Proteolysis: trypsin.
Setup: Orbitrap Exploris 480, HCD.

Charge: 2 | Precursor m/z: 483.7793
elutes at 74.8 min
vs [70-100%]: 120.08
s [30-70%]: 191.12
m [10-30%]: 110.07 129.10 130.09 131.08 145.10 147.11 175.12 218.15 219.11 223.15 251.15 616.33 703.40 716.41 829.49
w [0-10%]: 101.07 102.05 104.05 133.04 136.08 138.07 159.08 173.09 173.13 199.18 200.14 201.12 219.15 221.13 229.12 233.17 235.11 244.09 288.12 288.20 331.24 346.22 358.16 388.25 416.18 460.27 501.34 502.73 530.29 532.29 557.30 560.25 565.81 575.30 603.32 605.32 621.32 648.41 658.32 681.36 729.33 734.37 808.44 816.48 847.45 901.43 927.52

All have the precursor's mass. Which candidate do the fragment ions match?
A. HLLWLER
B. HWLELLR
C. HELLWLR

HLLWLER, choice A. In terms of matched b and y ions, the counts are 5 for A, 3 for B and 3 for C.

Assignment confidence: probable
Peak assignments: 102.05 (immonium E); 110.07 (immonium H); 175.12 (y1); 223.15 (a2); 251.15 (b2); 346.22 (b3-H2O); 603.32 (y4); 716.41 (y5); 829.49 (y6)
Probable co-eluting peptide: AFTADQLKDELAK/3 at m/z 483.92, with 147.11 (y1); 218.15 (y2); 219.11 (b2); 460.27 (y4); 575.30 (y5); 703.40 (y6); 816.48 (y7)